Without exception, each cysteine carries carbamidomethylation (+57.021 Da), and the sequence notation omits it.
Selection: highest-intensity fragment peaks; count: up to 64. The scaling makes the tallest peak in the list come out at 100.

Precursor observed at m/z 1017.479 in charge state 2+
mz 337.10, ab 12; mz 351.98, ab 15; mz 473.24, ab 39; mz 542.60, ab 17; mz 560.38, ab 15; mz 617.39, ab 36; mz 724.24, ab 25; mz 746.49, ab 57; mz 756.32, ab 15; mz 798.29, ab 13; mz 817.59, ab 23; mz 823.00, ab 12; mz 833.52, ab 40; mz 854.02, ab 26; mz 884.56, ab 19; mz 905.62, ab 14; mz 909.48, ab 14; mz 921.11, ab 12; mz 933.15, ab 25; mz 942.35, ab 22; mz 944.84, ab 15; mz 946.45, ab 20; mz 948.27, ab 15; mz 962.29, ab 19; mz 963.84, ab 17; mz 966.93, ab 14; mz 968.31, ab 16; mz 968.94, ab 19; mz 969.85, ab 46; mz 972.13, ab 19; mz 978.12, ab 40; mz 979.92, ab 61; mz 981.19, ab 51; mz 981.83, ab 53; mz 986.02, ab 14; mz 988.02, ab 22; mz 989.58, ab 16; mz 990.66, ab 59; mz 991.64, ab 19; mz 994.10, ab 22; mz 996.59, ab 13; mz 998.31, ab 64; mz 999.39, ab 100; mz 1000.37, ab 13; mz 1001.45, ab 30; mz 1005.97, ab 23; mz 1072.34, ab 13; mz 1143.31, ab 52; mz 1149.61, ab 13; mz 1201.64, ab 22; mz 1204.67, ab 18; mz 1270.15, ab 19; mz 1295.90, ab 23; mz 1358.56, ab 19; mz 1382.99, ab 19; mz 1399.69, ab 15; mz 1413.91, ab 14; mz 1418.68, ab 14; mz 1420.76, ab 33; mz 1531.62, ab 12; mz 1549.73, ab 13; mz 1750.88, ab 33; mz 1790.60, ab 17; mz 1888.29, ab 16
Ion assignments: y4 = 473.24 | y5 = 560.38 | y6 = 617.39 | y7 = 746.49 | y8 = 833.52 | y9 = 946.45 | b11 = 1201.64 | y11 = 1204.67 | b13-H2O = 1399.69 | y13 = 1420.76 | y14 = 1549.73 | y16 = 1750.88
Best candidate: LGLSNESEEELSEGSPQTK (prob. 99%)
PTMs: none | Molecular formula: C83H136N22O37 | Matched intensity: 21% | Protein match: Phospholipase A1 (KP509_02G036600, A0A8T2V7W8) | Position in protein: 126-144 | Organism: Ceratopteris richardii | Residues whose order the peaks leave open: L1-L3, S4-N5, S7-E8, P16-K19

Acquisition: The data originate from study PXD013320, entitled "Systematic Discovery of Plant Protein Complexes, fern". Sample source (organism): Ceratopteris richardii. Recorded for this sample: run type: fraction series; material: frond extract; extract: native extract, size exclusion chromatography. The digest was prepared with trypsin. Note that the instrument was Orbitrap Fusion. Expect fragment mass errors of up to 0.5 m/z.